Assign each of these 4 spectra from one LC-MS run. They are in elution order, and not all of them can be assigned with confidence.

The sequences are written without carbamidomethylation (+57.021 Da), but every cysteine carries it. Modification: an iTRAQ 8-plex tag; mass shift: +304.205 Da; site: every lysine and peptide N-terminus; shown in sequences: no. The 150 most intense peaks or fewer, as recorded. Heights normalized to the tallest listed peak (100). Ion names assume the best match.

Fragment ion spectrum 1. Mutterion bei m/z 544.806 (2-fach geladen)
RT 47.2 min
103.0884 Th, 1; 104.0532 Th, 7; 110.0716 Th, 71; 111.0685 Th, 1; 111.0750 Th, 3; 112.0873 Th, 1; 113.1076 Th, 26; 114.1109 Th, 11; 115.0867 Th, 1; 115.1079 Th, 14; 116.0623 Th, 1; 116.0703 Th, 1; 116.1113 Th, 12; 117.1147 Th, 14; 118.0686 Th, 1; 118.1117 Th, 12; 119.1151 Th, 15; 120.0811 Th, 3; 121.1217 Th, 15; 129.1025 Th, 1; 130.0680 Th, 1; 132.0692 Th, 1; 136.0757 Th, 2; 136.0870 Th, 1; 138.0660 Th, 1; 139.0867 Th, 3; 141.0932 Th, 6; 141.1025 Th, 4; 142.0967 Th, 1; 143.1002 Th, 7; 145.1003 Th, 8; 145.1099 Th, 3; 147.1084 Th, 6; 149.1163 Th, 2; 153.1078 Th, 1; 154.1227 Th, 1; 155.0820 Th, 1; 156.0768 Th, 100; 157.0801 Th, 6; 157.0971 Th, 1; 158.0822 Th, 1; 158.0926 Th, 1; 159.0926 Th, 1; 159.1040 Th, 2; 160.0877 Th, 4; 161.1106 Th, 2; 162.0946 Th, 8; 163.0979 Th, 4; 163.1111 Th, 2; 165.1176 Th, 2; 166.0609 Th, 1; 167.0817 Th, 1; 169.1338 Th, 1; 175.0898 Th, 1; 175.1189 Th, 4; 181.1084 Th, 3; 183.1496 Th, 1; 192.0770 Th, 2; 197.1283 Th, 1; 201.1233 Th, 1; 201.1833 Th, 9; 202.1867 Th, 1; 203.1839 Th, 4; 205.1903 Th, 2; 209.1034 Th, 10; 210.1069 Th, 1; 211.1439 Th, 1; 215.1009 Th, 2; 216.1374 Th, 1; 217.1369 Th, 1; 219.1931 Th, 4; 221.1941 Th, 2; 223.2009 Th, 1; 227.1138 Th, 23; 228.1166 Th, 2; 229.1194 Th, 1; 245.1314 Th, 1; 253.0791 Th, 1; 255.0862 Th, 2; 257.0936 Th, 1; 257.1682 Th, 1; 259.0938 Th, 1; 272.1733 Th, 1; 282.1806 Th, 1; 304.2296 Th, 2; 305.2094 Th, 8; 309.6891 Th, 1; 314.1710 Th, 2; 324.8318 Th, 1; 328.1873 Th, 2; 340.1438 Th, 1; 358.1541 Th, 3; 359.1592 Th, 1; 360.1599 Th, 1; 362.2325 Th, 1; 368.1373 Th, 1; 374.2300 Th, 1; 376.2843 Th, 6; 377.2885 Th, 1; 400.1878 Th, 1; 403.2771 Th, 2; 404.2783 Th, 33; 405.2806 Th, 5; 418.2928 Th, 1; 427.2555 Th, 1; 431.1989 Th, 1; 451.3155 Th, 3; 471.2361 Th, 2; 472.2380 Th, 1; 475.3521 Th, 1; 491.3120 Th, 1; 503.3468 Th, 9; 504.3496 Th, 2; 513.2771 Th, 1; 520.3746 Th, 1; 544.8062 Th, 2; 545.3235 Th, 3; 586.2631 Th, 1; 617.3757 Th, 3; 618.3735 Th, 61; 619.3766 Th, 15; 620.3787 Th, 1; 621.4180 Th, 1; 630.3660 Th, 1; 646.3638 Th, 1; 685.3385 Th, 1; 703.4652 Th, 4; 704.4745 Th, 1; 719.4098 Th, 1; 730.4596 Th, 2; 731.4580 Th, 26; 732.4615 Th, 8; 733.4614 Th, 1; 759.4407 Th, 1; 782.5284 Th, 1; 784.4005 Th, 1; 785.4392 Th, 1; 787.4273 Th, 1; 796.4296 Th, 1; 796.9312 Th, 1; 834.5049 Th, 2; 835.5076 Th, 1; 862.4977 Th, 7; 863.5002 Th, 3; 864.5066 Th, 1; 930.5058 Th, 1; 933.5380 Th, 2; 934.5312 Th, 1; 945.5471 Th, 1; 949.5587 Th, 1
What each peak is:
104.0532	Imm-M
110.0716	Imm-H
111.0750	Imm-H 13C
113.1076	reporter ion
114.1109	reporter ion
115.1079	reporter ion
116.1113	reporter ion
117.1147	reporter ion
118.1117	reporter ion
119.1151	reporter ion
121.1217	reporter ion
138.0660	y1-H2O
156.0768	y1
157.0801	y1 13C
158.0822	y1 13C2
201.1233	int(DL-CO)
209.1034	y2-H2O
210.1069	y2-H2O 13C
215.1009	int(VD)
217.1369	int(LM-CO)
227.1138	y2
228.1166	y2 13C
229.1194	int(DL)
245.1314	int(LM)
305.2094	cleaved tag
328.1873	int(VDL)
340.1438	y3-H2O
358.1541	y3
359.1592	y3 13C
360.1599	int(DLM)
376.2843	a1
377.2885	a1 13C
404.2783	b1
405.2806	b1 13C
471.2361	y4
472.2380	y4 13C
475.3521	a2
503.3468	b2
504.3496	b2 13C
544.8062	precursor²⁺
586.2631	y5
618.3735	b3
619.3766	b3 13C
620.3787	b3 13C2
685.3385	y6
703.4652	a4
704.4745	a4 13C
731.4580	b4
732.4615	b4 13C
733.4614	b4 13C2
834.5049	a5
835.5076	a5 13C
862.4977	b5
863.5002	b5 13C
864.5066	b5 13C2
933.5380	b6
ID: VVDLMAH (confidence 98%)
Modified residues: only the fixed ones
Theoretical neutral mass: 1087.6003 Da
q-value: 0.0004
Taxon: Homo sapiens
Stretches of unproven order: none

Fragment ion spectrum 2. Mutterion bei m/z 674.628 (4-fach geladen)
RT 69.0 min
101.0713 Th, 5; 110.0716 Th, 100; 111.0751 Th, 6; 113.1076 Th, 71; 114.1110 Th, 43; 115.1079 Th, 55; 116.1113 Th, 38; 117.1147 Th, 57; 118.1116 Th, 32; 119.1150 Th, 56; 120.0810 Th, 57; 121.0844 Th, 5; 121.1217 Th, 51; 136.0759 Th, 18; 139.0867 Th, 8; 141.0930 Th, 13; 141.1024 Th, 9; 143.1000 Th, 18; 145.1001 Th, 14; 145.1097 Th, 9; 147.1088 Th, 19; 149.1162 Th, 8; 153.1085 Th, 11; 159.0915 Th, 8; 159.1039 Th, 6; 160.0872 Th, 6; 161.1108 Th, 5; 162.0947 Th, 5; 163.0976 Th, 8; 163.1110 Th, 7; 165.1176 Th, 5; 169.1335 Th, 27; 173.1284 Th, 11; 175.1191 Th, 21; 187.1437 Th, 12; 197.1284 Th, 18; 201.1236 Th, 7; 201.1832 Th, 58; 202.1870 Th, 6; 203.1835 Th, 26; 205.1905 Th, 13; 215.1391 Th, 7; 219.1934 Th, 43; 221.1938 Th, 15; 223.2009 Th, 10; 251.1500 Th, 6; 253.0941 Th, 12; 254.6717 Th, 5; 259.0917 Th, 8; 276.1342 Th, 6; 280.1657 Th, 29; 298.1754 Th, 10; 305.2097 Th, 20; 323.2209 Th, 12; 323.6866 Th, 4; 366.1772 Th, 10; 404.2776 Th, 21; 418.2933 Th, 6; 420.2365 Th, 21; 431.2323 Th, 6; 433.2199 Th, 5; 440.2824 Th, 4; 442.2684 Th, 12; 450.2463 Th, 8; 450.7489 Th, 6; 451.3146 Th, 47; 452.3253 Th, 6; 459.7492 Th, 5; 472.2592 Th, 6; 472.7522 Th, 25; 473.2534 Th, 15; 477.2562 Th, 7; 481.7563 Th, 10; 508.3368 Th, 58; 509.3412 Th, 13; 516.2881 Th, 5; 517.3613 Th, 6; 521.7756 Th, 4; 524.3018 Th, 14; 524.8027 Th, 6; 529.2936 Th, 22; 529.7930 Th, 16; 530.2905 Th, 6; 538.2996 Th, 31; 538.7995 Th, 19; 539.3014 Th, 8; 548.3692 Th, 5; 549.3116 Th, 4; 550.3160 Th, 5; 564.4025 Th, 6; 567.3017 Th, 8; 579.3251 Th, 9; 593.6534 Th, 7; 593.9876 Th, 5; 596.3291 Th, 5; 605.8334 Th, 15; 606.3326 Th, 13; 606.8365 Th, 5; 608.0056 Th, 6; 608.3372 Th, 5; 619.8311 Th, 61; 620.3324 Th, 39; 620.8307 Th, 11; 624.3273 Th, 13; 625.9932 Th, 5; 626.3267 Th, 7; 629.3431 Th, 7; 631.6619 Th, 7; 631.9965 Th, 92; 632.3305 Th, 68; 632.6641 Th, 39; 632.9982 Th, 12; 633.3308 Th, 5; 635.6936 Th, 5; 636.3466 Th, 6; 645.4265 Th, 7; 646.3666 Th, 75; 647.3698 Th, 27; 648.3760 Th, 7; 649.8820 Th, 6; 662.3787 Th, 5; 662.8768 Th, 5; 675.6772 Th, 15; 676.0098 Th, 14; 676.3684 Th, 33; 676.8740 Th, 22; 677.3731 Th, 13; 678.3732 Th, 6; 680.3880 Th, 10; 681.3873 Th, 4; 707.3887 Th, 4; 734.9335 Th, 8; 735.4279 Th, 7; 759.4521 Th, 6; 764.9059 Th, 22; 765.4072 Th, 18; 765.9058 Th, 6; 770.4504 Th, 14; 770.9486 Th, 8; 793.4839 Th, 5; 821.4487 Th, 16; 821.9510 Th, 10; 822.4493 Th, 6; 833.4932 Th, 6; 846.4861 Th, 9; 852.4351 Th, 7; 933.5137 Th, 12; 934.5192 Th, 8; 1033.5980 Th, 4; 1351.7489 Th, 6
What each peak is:
101.0713	Imm-Q
110.0716	Imm-H
111.0751	Imm-H 13C
113.1076	reporter ion
114.1110	reporter ion
115.1079	reporter ion
116.1113	reporter ion
117.1147	reporter ion
118.1116	reporter ion
119.1150	reporter ion
121.1217	reporter ion
136.0759	Imm-Y
175.1191	y1
280.1657	int(PVT-H2O)
298.1754	int(PVT)
305.2097	cleaved tag
323.6866	y5²⁺
431.2323	b5²⁺
433.2199	y3-NH3
442.2684	b1
450.2463	y3
472.7522	b6-H2O²⁺
473.2534	b6-H2O²⁺ 13C
481.7563	b6²⁺
529.2936	b7-H2O²⁺
529.7930	b7-H2O²⁺ 13C
530.2905	b7-H2O²⁺ 13C2
538.2996	b7²⁺
538.7995	b7²⁺ 13C
539.3014	b7²⁺ 13C2
549.3116	y4
550.3160	b12³⁺
579.3251	b2
619.8311	b8²⁺
620.3324	b8²⁺ 13C
620.8307	b8²⁺ 13C2
629.3431	y5-NH3
636.3466	b3
646.3666	y5
647.3698	y5 13C
648.3760	y5 13C2
676.3684	b9²⁺
676.8740	b9²⁺ 13C
677.3731	b9²⁺ 13C2
759.4521	y6
846.4861	y7
933.5137	y8
934.5192	y8 13C
1351.7489	b9
ID: HHGPQTLYLPVTLSSIPVFQR at M+1 (confidence 99%)
Modified residues: only the fixed ones
Theoretical neutral mass: 2693.4960 Da
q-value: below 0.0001
Taxon: Homo sapiens
Stretches of unproven order: P4-Q5, P10-T12, F19-Q20

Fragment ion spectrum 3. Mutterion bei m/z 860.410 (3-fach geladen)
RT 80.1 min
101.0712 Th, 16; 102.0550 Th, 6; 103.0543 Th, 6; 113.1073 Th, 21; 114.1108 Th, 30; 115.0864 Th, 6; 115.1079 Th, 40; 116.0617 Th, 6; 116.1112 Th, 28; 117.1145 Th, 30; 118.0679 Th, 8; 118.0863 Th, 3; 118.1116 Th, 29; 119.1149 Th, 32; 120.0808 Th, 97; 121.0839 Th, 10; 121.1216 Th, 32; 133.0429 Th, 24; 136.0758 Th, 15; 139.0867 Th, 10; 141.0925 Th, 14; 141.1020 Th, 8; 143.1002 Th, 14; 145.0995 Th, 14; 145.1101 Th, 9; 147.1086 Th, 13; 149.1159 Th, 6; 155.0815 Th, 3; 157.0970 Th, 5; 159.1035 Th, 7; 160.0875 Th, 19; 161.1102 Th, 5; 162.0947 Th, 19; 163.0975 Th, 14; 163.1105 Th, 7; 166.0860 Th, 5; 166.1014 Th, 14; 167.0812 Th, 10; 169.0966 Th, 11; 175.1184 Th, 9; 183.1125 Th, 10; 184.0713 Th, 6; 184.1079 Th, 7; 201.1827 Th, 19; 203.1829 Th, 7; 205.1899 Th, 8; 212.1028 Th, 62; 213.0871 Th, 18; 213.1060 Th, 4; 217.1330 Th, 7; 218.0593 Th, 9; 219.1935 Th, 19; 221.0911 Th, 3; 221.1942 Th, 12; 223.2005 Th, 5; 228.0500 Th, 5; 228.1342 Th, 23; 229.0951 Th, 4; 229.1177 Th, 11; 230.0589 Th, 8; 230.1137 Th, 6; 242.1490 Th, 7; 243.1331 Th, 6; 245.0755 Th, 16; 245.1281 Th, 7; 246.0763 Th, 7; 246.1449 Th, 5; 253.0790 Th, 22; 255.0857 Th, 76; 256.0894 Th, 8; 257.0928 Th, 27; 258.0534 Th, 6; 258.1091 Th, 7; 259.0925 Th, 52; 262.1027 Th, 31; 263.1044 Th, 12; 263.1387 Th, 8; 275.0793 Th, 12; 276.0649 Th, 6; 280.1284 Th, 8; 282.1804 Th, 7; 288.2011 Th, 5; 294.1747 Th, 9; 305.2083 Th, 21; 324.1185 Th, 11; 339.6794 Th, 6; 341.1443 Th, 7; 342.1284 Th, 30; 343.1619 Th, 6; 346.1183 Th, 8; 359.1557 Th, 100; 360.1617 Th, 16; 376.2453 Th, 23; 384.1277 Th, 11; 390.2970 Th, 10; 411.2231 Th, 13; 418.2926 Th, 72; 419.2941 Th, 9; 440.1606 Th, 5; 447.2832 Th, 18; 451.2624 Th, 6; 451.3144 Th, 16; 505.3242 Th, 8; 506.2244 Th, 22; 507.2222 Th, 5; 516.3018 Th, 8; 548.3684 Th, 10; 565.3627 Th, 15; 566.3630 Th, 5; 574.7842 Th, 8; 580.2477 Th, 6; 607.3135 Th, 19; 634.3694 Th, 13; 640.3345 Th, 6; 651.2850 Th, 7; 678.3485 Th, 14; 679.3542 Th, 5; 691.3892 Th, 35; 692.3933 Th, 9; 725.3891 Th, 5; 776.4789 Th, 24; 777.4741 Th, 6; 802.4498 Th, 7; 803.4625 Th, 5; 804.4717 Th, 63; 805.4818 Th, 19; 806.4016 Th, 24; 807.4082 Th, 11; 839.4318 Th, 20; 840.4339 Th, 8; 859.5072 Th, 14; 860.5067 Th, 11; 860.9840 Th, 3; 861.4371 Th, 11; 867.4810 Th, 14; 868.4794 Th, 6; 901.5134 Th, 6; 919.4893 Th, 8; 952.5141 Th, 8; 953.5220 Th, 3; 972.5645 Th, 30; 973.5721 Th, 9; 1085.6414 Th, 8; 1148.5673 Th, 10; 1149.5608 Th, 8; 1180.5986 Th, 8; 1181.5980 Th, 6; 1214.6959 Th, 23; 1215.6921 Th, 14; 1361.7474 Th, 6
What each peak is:
101.0712	Imm-Q
102.0550	Imm-E
113.1073	reporter ion
114.1108	reporter ion
115.1079	reporter ion
116.1112	reporter ion
117.1145	reporter ion
118.1116	reporter ion
119.1149	reporter ion
121.1216	reporter ion
133.0429	Imm-C(cam)
136.0758	Imm-Y
228.1342	y2-H2O
229.1177	y2-NH3
246.1449	y2
305.2083	cleaved tag
376.2453	b1
447.2832	b2
607.3135	b3
678.3485	b4
679.3542	b4 13C
806.4016	b5
807.4082	b5 13C
919.4893	b6
1148.5673	b8
1149.5608	b8 13C
ID: AACAQLNDFLQEYGTQGCQV at M+2 (confidence 75%)

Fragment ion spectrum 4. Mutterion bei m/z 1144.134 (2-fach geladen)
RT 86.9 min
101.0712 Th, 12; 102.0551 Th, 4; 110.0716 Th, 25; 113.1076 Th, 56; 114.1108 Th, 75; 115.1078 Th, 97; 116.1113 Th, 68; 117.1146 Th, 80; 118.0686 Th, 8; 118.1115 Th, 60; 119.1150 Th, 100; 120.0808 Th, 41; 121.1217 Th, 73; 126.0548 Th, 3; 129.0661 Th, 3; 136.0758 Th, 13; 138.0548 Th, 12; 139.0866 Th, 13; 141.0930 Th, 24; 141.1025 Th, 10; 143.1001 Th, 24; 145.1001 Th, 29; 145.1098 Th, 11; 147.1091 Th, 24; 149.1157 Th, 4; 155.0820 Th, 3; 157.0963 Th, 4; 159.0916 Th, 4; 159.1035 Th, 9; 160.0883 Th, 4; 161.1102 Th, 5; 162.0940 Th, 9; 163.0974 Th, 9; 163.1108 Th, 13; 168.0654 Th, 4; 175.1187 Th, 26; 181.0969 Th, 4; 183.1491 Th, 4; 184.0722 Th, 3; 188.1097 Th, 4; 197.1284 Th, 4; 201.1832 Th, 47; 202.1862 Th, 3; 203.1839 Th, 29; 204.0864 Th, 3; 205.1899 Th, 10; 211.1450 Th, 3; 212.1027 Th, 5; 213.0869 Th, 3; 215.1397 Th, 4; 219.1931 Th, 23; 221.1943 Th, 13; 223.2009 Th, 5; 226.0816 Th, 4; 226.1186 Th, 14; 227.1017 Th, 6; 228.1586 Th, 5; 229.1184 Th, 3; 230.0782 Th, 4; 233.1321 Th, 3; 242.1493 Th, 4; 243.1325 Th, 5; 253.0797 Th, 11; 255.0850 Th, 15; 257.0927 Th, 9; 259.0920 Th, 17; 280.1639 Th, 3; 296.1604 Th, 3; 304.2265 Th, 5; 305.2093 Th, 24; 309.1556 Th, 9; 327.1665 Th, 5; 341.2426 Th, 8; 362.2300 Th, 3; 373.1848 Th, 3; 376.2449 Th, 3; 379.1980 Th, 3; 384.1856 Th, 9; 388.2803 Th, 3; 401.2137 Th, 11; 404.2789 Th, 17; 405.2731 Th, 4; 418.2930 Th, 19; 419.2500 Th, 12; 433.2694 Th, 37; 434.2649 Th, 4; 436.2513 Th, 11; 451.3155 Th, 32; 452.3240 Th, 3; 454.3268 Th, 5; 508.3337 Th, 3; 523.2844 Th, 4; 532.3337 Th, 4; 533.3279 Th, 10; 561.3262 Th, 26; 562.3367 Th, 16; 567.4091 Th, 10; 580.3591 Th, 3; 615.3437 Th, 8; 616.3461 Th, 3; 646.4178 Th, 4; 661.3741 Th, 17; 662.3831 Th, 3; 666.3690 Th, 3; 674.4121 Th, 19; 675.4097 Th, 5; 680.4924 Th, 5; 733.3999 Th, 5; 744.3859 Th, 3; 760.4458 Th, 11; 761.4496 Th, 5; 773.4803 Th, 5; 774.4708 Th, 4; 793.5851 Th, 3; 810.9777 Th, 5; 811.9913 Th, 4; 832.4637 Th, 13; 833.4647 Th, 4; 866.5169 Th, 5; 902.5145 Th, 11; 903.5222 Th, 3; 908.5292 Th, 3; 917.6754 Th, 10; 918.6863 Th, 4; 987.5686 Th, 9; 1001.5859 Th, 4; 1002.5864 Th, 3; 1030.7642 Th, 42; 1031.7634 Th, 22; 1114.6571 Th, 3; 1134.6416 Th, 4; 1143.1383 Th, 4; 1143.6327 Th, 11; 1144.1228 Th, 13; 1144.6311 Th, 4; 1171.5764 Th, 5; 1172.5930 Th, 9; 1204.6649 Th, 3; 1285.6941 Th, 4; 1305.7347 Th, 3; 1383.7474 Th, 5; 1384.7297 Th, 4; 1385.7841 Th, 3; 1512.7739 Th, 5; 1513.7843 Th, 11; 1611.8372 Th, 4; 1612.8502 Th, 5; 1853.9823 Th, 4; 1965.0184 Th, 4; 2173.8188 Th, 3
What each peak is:
101.0712	Imm-Q
102.0551	Imm-E
113.1076	reporter ion
114.1108	reporter ion
115.1078	reporter ion
116.1113	reporter ion
117.1146	reporter ion
118.1115	reporter ion
119.1150	reporter ion
121.1217	reporter ion
175.1187	y1
305.2093	cleaved tag
384.1856	y3-NH3
401.2137	y3
405.2731	a1
433.2694	b1
533.3279	a2
561.3262	b2
615.3437	y5
616.3461	y5 13C
646.4178	a3
674.4121	b3
675.4097	b3 13C
744.3859	y6
773.4803	b4
902.5145	b5
903.5222	b5 13C
1001.5859	b6
1002.5864	b6 13C
1114.6571	b7
1143.1383	precursor²⁺
1143.6327	precursor²⁺ 13C
1171.5764	y10
1383.7474	y12
1512.7739	y13
1513.7843	y13 13C
1611.8372	y14
1612.8502	y14 13C
ID: QQLVEVIGQLEETLPER at M+2 (confidence 85%) or QQLVEVIGQ[Deamidated]LEETLPER at M+1 (confidence 15%)
Deamidation and a 13C precursor both add about 1 Da.
Modified residues: only the fixed ones
Theoretical neutral mass: 2284.2581 Da
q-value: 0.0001
Taxon: Homo sapiens
Stretches of unproven order: G8-E11, T13-L14, P15-E16

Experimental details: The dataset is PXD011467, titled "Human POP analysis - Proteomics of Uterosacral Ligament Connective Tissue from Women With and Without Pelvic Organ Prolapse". Organism of origin: Homo sapiens. The peptides result from digestion with trypsin. The experiment used Q Exactive as its mass spectrometer.